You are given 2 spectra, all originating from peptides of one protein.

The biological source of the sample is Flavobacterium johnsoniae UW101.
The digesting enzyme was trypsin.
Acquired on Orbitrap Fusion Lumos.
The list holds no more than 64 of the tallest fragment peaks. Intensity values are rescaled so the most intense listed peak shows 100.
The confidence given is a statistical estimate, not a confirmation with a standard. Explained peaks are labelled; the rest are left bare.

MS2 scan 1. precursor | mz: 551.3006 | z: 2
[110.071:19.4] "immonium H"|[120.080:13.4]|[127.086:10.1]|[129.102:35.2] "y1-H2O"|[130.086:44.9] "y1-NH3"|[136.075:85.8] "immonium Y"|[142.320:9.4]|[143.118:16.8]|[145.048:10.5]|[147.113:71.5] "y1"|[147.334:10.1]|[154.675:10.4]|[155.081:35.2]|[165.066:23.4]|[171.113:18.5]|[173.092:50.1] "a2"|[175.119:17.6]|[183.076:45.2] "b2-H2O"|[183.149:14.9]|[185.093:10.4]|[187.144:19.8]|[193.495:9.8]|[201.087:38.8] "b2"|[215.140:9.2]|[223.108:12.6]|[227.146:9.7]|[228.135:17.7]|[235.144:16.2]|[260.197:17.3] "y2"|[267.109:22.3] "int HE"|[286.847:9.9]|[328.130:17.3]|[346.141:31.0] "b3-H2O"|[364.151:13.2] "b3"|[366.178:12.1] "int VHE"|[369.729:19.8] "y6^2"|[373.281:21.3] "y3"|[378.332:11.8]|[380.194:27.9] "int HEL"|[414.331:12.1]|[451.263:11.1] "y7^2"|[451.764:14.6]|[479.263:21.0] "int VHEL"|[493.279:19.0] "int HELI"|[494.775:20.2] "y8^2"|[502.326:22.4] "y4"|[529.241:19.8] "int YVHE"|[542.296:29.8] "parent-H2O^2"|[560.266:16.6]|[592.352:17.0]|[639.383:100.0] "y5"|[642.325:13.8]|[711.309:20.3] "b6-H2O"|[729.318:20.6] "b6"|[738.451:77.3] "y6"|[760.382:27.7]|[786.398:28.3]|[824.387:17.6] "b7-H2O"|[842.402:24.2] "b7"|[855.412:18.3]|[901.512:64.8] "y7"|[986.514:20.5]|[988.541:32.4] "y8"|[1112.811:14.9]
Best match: (ac)-ASYVHELIK
How sure: 90%
Other candidates: none close

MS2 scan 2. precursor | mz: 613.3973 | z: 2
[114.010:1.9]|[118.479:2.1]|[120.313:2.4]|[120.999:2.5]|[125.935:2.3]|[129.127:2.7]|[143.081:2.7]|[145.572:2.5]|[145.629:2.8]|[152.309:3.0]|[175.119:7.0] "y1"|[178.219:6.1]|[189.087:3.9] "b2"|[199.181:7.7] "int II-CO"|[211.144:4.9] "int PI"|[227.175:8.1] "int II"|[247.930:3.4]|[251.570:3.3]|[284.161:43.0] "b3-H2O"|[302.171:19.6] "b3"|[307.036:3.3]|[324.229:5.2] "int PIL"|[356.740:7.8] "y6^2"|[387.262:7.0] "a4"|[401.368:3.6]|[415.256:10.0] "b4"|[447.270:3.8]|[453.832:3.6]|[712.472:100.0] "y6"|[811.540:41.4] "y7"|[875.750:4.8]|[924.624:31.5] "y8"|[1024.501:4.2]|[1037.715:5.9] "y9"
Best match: STIIVPILITR
How sure: 99%
Other candidates: none close

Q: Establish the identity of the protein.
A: Uncharacterized protein (Fjoh_3246, A5FEV3).